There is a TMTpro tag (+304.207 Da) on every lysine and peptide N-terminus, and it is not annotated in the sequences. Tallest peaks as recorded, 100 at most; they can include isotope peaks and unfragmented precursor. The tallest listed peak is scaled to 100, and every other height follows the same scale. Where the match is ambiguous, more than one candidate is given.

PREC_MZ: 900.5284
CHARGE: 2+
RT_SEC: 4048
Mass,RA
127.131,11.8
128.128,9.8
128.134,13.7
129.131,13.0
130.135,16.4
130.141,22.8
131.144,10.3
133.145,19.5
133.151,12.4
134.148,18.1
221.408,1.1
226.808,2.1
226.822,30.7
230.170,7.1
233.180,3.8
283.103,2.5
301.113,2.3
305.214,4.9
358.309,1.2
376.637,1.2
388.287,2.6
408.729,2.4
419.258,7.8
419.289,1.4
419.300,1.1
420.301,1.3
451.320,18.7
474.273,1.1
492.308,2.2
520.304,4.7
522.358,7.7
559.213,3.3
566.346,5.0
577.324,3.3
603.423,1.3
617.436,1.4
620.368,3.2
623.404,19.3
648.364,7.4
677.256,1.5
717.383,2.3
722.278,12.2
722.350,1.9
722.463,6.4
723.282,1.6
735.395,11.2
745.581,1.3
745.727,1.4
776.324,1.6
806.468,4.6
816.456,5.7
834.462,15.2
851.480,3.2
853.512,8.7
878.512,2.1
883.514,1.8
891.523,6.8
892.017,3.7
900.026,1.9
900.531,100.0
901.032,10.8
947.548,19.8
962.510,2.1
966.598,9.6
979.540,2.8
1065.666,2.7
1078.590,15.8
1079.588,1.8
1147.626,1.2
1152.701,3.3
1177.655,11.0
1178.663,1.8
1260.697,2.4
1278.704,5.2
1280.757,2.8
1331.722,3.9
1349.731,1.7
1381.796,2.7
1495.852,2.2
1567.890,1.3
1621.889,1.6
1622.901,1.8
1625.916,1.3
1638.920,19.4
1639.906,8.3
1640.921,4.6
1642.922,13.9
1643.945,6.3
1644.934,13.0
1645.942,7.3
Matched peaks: {"451.320": "y1 +K", "522.358": "y2 +A", "623.404": "y3 +T", "853.512": "y5 +MV", "966.598": "y6 +L", "1065.666": "y7 +V", "1152.701": "y8 +S", "1280.757": "y10 +GA", "1381.796": "y11 +T", "419.258": "b1 +N", "520.304": "b2 +T", "577.324": "b3 +G", "648.364": "b4 +A", "735.395": "b5 +S", "834.462": "b6 +V", "947.548": "b7 +L", "1078.590": "b8 +M", "1177.655": "b9 +V", "1278.704": "b10 +T", "1349.731": "b11 +A", "717.383": "b5-H2O", "816.456": "b6-H2O", "1260.697": "b10-H2O", "1331.722": "b11-H2O", "492.308": "a2", "620.368": "a4", "806.468": "a6", "891.523": "parent-H2O(2+)", "900.531": "parent(2+)", "305.214": "tag ion", "127.131": "tag reporter", "128.128": "tag reporter", "128.134": "tag reporter", "129.131": "tag reporter", "130.135": "tag reporter", "130.141": "tag reporter", "131.144": "tag reporter", "133.145": "tag reporter", "133.151": "tag reporter", "134.148": "tag reporter", "892.017": "parent-H2O(2+) 13C", "901.032": "parent(2+) 13C", "1079.588": "b8 13C", "1178.663": "b9 13C"}
Candidate sequences:
1. NTGASVLMVTAK - near certain, 99%
PTMs: only the fixed ones; Calculated mass: 1799.0472 Da; Explained intensity: 71%; Bonds covered: 11 of 11; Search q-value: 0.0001; From protein: DNA-binding response regulator PhoB (phoB, Q6MP48); Location: 66-77; Neutral mass: 1799.042 Da; Order taken from the database: none

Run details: Organism of origin: Bdellovibrio bacteriovorus HD100. Experimental condition: strain: HD100 and K-12 MG1655; material: cell pellet; genotype: wild type; medium: Ca/HEPES buffer. Peptides were generated by digestion with trypsin. Spectra were acquired on Orbitrap Fusion Lumos.